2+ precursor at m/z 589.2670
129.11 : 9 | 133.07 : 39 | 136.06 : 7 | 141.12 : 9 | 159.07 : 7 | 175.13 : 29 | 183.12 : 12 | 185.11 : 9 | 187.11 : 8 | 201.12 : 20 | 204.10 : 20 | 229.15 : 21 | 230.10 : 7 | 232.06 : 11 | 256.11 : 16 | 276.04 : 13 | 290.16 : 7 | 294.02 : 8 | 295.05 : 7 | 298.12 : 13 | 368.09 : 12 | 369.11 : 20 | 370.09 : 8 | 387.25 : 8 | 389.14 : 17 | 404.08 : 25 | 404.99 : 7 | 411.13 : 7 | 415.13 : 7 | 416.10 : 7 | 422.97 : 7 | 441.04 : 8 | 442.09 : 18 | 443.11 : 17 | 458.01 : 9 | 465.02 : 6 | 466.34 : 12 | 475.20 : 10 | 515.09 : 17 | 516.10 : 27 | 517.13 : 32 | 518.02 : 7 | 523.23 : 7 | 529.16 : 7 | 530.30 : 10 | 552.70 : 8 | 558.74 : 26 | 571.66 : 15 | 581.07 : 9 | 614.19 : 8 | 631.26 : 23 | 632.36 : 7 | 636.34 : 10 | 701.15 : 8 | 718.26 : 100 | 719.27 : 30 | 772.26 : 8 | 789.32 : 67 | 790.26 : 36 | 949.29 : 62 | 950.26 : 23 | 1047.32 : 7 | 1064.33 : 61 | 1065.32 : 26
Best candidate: IDC(cam)ASNINDR
Posterior probability: 0.99
Explained intensity: 60%
Bond coverage: 9 of 9
Observed mass: 1176.519 Da
Order not fixed by the main ion series: none
Matched peaks:
129.11 : 9 ? | 133.07 : 39 ? | 136.06 : 7 ? | 141.12 : 9 ? | 159.07 : 7 ? | 175.13 : 29 y1 | 183.12 : 12 ? | 185.11 : 9 ? | 187.11 : 8 ? | 201.12 : 20 a2 | 204.10 : 20 ? | 229.15 : 21 b2 | 230.10 : 7 ? | 232.06 : 11 ? | 256.11 : 16 ? | 276.04 : 13 ? | 290.16 : 7 y2 | 294.02 : 8 ? | 295.05 : 7 ? | 298.12 : 13 ? | 368.09 : 12 ? | 369.11 : 20 ? | 370.09 : 8 ? | 387.25 : 8 ? | 389.14 : 17 b3 | 404.08 : 25 y3 | 404.99 : 7 y3 M+1 | 411.13 : 7 ? | 415.13 : 7 ? | 416.10 : 7 ? | 422.97 : 7 ? | 441.04 : 8 ? | 442.09 : 18 b4-H2O | 443.11 : 17 ? | 458.01 : 9 ? | 465.02 : 6 ? | 466.34 : 12 ? | 475.20 : 10 y8(2+) | 515.09 : 17 ? | 516.10 : 27 ? | 517.13 : 32 y4 | 518.02 : 7 y4 M+1 | 523.23 : 7 ? | 529.16 : 7 b5-H2O | 530.30 : 10 ? | 552.70 : 8 ? | 558.74 : 26 ? | 571.66 : 15 ? | 581.07 : 9 ? | 614.19 : 8 y5-NH3 | 631.26 : 23 y5 | 632.36 : 7 y5 M+1 | 636.34 : 10 ? | 701.15 : 8 y6-NH3 | 718.26 : 100 y6 | 719.27 : 30 y6 M+1 | 772.26 : 8 y7-NH3 | 789.32 : 67 y7 | 790.26 : 36 y7 M+1 | 949.29 : 62 y8 | 950.26 : 23 y8 M+1 | 1047.32 : 7 y9-NH3 | 1064.33 : 61 y9 | 1065.32 : 26 y9 M+1

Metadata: Sample: Plasmodium berghei anka. Recorded for this sample: strain: ANKA; material: purified gametocytes; extract: co-immunoprecipitation, on-bead trypsin digest. Mass spectrometer: Orbitrap Fusion Lumos. Low-resolution MS/MS; allow 0.5 m/z on fragment masses.